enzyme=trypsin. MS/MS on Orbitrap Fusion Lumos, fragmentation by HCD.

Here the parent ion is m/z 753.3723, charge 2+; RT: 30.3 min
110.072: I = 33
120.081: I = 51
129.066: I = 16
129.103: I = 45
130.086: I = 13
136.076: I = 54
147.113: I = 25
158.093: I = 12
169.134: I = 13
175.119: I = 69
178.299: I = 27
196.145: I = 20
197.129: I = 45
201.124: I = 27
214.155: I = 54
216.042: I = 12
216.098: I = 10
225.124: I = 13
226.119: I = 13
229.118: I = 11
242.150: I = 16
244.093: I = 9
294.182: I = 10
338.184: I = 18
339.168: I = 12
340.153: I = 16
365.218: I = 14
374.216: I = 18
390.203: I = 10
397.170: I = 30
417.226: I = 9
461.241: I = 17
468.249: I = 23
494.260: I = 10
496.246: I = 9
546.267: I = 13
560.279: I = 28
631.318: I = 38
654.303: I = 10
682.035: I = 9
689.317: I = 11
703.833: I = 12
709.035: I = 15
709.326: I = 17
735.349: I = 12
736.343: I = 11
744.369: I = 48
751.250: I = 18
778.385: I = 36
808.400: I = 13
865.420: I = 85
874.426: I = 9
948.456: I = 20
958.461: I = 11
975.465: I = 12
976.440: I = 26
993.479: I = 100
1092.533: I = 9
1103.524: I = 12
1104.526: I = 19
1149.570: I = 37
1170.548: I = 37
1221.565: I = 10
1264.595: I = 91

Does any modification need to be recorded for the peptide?
Nope.

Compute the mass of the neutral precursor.
Mass (neutral) 1504.730 Da, computed as (m/z − 1.00728) × 2.

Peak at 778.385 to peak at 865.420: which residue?
gap=87.035; residue=serine (S); residue mass=87.032

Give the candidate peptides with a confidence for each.
QIDGVQSFAGAEQR 98%

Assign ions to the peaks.
120.081 = immonium F, 129.066 = int AG, 158.093 = y1-NH3+, 175.119 = y1+, 201.124 = int ID-CO, 214.155 = a2+, 216.098 = int QS, 225.124 = b2-NH3+, 229.118 = int ID, 242.150 = b2+, 339.168 = b3-H2O+, 340.153 = b3-NH3+, 397.170 = b4-NH3+, 496.246 = b5-NH3+, 560.279 = y5+, 631.318 = y6+, 744.369 = precursor-H2O++, 778.385 = y7+, 865.420 = y8+, 975.465 = y9-H2O+, 993.479 = y9+, 1149.570 = y11+, 1264.595 = y12+

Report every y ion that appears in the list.
y1, y5, y6, y7, y8, y9, y11 and y12.

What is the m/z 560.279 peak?
Peak m/z 560.279 -> y5+: the last 5 residues (GAEQR), charge 1+.

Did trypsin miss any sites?
It has none.